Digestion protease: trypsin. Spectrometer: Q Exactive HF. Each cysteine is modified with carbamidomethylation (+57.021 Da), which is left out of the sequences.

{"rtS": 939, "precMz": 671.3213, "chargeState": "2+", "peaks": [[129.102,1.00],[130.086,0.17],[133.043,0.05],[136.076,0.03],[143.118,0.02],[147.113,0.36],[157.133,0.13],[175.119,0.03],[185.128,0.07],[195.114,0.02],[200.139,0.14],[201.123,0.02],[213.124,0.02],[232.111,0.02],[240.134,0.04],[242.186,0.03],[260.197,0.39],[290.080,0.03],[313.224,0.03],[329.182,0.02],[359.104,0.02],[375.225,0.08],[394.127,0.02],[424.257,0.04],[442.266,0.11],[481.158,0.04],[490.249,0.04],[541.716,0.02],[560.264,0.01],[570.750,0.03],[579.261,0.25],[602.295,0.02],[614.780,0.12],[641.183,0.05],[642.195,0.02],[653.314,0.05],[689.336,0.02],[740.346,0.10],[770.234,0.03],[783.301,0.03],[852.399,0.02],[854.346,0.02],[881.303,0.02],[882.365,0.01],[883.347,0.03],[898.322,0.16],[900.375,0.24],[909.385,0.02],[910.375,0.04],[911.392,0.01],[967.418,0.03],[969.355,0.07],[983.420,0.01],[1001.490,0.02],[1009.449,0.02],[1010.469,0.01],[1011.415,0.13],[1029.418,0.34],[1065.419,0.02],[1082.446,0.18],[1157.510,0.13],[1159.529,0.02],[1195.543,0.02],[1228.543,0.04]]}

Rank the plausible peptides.
LAKECSYDDIK
Probability correct: 0.99

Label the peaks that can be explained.
147.11: y1 | 260.20: y2 | 375.23: y3 | 490.25: y4 | 653.31: y5 | 740.35: y6 | 900.38: y7 | 1029.42: y8 | 1157.51: y9 | 579.26: y9²⁺ | 1228.54: y10 | 614.78: y10²⁺ | 185.13: b2 | 313.22: b3 | 442.27: b4 | 602.30: b5 | 852.40: b7 | 967.42: b8 | 1082.45: b9 | 129.10: y1-H2O | 130.09: y1-NH3 | 242.19: y2-H2O | 882.37: y7-H2O | 883.35: y7-NH3 | 1011.42: y8-H2O | 570.75: y9-NH3²⁺ | 424.26: b4-H2O | 1065.42: b9-NH3 | 157.13: a2 | 200.14: internal-AK | 290.08: internal-EC | 329.18: internal-AKE | 394.13: internal-YDD | 481.16: internal-SYDD | 133.04: imm. C(cam) | 136.08: imm. Y

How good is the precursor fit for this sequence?
The m/z calculates to 671.3214, so the error is -0.1 ppm.

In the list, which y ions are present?
y1, y2, y3, y4, y5, y6, y7, y8, y9 and y10.